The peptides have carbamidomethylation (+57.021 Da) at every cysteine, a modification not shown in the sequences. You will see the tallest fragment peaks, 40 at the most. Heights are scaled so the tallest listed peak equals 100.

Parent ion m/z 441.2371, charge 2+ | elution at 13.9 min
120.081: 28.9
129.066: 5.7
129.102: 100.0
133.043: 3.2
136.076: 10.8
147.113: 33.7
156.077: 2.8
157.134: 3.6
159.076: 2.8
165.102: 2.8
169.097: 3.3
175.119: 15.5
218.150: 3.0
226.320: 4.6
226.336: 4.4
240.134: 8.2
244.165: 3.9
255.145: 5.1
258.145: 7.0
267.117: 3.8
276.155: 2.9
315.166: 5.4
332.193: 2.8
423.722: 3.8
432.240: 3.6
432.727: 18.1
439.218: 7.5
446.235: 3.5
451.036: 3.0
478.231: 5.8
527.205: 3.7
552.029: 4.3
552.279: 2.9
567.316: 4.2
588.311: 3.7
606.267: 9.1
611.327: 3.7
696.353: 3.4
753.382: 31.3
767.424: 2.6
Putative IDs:
1. KGEKYEK, probability 0.40
2. KGEKEYK, probability 0.30
3. other, probability 0.30
These differ by one swap of neighbours.
Fragment assignments under the best match:
ion	m/z
y1	147.11
y2	276.16
y3	439.22
y4	567.32
y5	696.35
y6	753.38
b3	315.17
y1-18	129.10
y2-18	258.15
b2-17	169.10
b5-18	588.31
prec-18^2	432.24
prec-17^2	432.73
int(GEKY)	478.23
immonium Y	136.08

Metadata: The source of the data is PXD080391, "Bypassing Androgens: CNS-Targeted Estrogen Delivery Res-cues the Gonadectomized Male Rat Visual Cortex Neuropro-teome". The sample under study is from Rattus norvegicus. Sample details: strain: Brown Norway; material: visual cortex. Peptides were generated by digestion with trypsin. Run on Orbitrap Exploris 480.